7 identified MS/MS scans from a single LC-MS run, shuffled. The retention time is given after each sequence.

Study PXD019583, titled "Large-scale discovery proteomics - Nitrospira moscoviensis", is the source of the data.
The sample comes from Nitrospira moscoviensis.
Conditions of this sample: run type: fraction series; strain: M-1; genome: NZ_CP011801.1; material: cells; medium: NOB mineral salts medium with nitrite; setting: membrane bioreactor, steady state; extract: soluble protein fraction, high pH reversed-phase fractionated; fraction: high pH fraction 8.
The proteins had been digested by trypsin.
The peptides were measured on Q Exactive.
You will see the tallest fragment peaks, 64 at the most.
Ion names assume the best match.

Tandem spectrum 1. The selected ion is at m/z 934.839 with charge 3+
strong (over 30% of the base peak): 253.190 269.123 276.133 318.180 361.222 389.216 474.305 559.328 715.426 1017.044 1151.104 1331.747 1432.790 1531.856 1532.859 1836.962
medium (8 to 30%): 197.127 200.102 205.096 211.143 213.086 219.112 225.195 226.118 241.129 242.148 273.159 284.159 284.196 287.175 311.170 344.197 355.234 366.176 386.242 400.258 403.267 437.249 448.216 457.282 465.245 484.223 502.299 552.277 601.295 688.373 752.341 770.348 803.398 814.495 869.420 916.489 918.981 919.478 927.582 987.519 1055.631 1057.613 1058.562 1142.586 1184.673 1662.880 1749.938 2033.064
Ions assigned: int PGN at 269.123, int AFG at 276.133, y12 at 1432.790, b4 at 389.216, y21++ at 1151.104, y16 at 1836.962, a4 at 361.222, y18++ at 1017.044, a5 at 474.305, y13 isotope at 1532.859, y5 at 559.328, y13 at 1531.856, y6 at 715.426, y11 at 1331.747, int FGL at 318.180, int PGNP at 366.176, y10 at 1184.673, y9 at 1055.631, y15 at 1749.938, int PGNPV at 465.245, y14 at 1662.880, y7 at 814.495, y16++ isotope at 919.478, y8 at 927.582, int PVSSMV at 601.295, y16++ at 918.981, y18 at 2033.064, int PVS at 284.159, b5 at 502.299, int PGNPVS at 552.277, int NPV at 311.170, y21-NH3++ at 1142.586
Proposed sequence: LAFGLPGNPVSSMVTFEQLVRPAMLK
Reliability: 99%
Eluted at 103.3 min

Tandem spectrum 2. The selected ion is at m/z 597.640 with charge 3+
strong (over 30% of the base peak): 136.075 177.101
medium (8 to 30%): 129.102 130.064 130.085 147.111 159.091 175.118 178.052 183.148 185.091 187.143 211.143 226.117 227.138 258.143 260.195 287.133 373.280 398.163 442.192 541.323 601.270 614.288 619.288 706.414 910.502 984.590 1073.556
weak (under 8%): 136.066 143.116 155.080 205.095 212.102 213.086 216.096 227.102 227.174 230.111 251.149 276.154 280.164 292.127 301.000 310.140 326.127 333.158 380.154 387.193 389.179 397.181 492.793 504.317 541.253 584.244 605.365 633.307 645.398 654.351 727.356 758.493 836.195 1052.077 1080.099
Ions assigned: Imm-Y at 136.075, a2 at 177.101, y1-H2O at 129.102, y8 at 910.502, y1 at 147.111, y2 at 260.195, y1-NH3 at 130.085, y3 at 373.280, b6 at 619.288, y3++ at 187.143, y9 at 1073.556, y6 at 706.414, b6-H2O at 601.270, int TNA at 287.133, int QT at 230.111, y4 at 504.317, y5 at 605.365, b3 at 333.158, b2 at 205.095, int LL at 227.174, int QT-H2O at 212.102, int TN at 216.096
Proposed sequence: GFQTNAVYGFTTMLLK
Reliability: 99%
Eluted at 100.2 min

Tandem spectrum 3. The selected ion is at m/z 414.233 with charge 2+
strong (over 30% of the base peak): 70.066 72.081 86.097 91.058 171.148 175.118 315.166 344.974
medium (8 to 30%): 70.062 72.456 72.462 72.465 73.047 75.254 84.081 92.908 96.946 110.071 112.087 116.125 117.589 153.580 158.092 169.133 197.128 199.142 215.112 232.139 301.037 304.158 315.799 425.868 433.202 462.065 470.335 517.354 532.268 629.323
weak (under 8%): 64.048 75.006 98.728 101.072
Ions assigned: Imm-V at 72.081, Imm-P at 70.066, a2 at 171.148, y5++ at 315.166, y1 at 175.118, int VP-CO at 169.133, y3 at 433.202, y5 at 629.323, Imm-R-NH3 at 112.087, int VP at 197.128, y4 at 532.268, y1-NH3 at 158.092, y2 at 304.158, b2 at 199.142
Proposed sequence: VVPVEER
Reliability: 99%
Eluted at 13.5 min

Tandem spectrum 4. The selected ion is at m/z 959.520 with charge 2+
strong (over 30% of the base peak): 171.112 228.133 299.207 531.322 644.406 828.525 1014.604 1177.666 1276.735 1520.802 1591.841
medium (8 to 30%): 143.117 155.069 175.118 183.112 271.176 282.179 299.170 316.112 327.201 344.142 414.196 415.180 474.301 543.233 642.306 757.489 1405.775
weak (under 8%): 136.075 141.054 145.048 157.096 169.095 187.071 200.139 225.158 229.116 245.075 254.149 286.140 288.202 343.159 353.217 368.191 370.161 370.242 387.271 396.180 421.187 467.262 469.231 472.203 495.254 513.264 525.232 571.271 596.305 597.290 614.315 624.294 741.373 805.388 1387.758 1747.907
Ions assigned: y10 at 1177.666, b3 at 228.133, y9 at 1014.604, y14 at 1591.841, y8 at 828.525, y5 at 531.322, y11 at 1276.735, a4 at 299.207, y6 at 644.406, y13 at 1520.802, b2 at 171.112, y7 at 757.489, int AGVA at 299.170, y1 at 175.118, y12 at 1405.775, b4 at 327.201, b7 at 642.306, a2 at 143.117, int ADE at 316.112, y2-NH3 at 271.176, int VADE at 415.180, y4 at 474.301, int DEV at 344.142, a3 at 200.139, b7-H2O at 624.294, y3-NH3 at 370.242, int GVAD at 343.159, int GV at 157.096, int AD at 187.071, y2 at 288.202, int DE at 245.075, int VAD at 286.140, int YWA at 421.187, a7 at 614.315, b6-H2O at 495.254, y3 at 387.271, Imm-Y at 136.075, b6 at 513.264, b8 at 741.373, int EV at 229.116, y12-H2O at 1387.758
Proposed sequence: VAGVADEVYWAILGSVLR
Reliability: 99%
Eluted at 105.7 min

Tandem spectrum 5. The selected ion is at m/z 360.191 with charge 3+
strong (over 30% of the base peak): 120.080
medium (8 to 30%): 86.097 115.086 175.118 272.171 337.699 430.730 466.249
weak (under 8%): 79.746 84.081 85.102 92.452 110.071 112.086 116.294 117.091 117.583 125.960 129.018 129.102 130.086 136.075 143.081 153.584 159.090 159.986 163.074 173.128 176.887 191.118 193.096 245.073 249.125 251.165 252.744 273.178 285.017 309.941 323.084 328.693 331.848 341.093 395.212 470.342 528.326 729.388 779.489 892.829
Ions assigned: Imm-F at 120.080, y1 at 175.118, y8++ at 466.249, Imm-L/I at 86.097, y7++ at 430.730, y5++ at 337.699, int AA-CO at 115.086, y4++ at 273.178, a2 at 191.118, y5-H2O++ at 328.693, Imm-R-NH3 at 112.086, int AA at 143.081, y6++ at 395.212, y4-NH3 at 528.326
Proposed sequence: FAADETLRR
Reliability: 99%
Eluted at 23.8 min

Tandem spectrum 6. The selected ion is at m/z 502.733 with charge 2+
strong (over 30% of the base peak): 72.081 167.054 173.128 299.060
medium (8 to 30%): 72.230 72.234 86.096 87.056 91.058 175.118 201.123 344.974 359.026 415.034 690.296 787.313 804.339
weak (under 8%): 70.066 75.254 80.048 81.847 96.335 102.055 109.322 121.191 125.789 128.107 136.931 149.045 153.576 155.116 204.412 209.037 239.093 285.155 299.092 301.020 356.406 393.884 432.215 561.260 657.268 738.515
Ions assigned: a2 at 173.128, Imm-L/I at 86.096, y6 at 804.339, Imm-N at 87.056, b2 at 201.123, y5 at 690.296, y1 at 175.118, y6-NH3 at 787.313, y4 at 561.260, Imm-E at 102.055, y3 at 432.215
Proposed sequence: SLNEEQER
Reliability: 99%
Eluted at 8.3 min

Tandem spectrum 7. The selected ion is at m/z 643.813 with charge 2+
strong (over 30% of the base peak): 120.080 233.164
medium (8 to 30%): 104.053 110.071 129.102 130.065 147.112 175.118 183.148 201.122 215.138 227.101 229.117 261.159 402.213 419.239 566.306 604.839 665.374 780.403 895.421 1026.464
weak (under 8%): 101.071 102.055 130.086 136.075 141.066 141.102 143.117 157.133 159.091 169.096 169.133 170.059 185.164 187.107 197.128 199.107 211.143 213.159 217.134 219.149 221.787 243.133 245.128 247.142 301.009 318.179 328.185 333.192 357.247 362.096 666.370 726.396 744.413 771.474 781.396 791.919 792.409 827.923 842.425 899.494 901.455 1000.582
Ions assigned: Imm-F at 120.080, a2 at 233.164, y1 at 175.118, y8 at 1026.464, b2 at 261.159, y5 at 665.374, Imm-M at 104.053, y4 at 566.306, y7 at 895.421, y3 at 419.239, y3-NH3 at 402.213, y6 at 780.403, int FP-CO at 217.134, int VF-CO at 219.149, int FP at 245.128, int VF at 247.142, y5++ at 333.192
Proposed sequence: FLMDDVFPFR
Reliability: 99%
Eluted at 98.5 min